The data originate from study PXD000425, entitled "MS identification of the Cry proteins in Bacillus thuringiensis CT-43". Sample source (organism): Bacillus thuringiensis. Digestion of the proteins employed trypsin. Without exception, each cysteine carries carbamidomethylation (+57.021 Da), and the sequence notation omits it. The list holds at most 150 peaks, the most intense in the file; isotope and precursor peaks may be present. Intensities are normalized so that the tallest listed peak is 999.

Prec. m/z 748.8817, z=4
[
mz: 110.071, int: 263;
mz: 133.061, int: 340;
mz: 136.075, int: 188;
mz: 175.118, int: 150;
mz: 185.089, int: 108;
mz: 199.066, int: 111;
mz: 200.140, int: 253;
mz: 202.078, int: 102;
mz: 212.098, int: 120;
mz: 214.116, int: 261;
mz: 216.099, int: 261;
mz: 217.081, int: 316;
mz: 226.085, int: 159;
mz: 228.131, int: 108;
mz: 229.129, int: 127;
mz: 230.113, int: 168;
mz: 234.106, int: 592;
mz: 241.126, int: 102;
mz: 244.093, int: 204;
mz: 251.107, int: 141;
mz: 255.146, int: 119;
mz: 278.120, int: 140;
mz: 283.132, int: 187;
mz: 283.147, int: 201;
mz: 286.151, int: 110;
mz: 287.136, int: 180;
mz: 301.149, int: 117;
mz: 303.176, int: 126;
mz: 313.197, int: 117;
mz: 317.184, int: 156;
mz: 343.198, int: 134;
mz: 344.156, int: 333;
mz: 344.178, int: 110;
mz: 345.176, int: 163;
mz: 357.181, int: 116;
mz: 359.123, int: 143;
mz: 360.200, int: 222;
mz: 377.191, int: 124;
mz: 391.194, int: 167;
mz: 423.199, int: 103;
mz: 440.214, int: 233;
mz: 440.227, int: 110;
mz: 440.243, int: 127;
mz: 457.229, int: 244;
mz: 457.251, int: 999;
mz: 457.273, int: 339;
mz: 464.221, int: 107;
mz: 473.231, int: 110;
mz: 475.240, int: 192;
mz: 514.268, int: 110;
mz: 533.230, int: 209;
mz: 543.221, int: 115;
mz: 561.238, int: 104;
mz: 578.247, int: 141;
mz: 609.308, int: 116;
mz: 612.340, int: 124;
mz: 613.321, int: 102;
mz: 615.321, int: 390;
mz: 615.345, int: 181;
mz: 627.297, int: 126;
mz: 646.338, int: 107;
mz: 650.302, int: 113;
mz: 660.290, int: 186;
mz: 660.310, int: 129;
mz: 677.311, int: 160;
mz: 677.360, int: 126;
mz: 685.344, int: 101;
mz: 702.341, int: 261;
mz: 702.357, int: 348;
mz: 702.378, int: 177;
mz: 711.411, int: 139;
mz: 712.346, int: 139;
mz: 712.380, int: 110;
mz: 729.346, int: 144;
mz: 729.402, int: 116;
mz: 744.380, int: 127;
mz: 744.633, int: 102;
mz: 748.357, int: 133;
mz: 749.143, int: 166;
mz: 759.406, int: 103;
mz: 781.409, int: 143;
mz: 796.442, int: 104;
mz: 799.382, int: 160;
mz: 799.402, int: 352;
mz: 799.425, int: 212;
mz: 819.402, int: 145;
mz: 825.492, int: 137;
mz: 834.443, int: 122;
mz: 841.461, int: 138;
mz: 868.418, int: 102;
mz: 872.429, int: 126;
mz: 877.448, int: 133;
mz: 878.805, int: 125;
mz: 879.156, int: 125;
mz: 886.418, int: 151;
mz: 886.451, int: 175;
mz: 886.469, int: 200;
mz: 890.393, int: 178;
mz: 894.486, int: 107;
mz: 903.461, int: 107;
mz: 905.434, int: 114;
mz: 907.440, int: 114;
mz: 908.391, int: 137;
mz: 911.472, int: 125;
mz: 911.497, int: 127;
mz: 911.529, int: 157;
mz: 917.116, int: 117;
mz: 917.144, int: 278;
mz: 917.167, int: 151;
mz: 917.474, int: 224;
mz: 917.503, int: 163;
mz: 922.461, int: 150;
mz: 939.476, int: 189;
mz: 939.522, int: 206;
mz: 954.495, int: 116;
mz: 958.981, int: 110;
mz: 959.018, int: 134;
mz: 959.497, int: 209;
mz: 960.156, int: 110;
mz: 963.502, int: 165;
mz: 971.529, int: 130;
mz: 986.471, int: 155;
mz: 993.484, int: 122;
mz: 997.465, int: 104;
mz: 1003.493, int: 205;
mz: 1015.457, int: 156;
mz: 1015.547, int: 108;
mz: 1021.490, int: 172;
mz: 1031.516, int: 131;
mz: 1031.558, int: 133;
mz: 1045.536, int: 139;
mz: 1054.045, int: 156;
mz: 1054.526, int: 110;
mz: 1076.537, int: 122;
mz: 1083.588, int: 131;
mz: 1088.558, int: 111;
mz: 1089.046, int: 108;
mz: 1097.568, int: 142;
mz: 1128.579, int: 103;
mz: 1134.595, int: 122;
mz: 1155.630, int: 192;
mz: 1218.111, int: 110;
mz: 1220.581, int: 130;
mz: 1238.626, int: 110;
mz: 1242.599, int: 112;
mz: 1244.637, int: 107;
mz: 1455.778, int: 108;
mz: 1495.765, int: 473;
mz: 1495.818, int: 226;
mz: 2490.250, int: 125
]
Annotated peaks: 175.118 is y1 | 303.176 is y3 | 360.200 is y4 | 457.251 is y5 | 229.129 is y5^2+ | 615.321 is y7 | 702.357 is y8 | 799.402 is y9 | 886.451 is y10 | 1128.579 is y12 | 1242.599 is y13 | 877.448 is y17^2+ | 958.981 is y18^2+ | 685.344 is y19^3+ | 878.805 is y24^3+ | 917.144 is y25^3+ | 960.156 is y26^3+ | 244.093 is b2 | 359.123 is b3 | 729.346 is b6 | 939.476 is b8 | 1076.537 is b9 | 1054.045 is b17^2+ | 1097.568 is b18^2+ | 1218.111 is b21^2+ | 286.151 is y3-NH3 | 440.227 is y5-NH3 | 781.409 is y9-H2O | 391.194 is y9-H2O^2+ | 868.418 is y10-H2O | 997.465 is y11-H2O | 226.085 is b2-H2O | 922.461 is b8-NH3 | 1045.536 is b17-NH3^2+ | 1088.558 is b18-H2O^2+ | 1089.046 is b18-NH3^2+ | 216.099 is a2 | 911.497 is a8 | 744.380 is precursor-H2O^4+ | 744.633 is precursor-NH3^4+ | 440.214 is internal PSGTP | 110.071 is immonium H | 136.075 is immonium Y | 917.474 is y25^3+ isotope
Likeliest peptide: NEDLTRPLHYNQIRNIESPSGTPGGAR
Match confidence: 99%
Close rivals: nothing close
Mods: none
Formula: C126H202N42O43
Calculated mass: 2991.4911 Da
Intensity explained: 33%
Bond coverage: 18 of 26
Observed mass: 2991.498 Da
Order taken from the database: L4-R6, P7-L8, N11-R14, I16-E17, G25-A26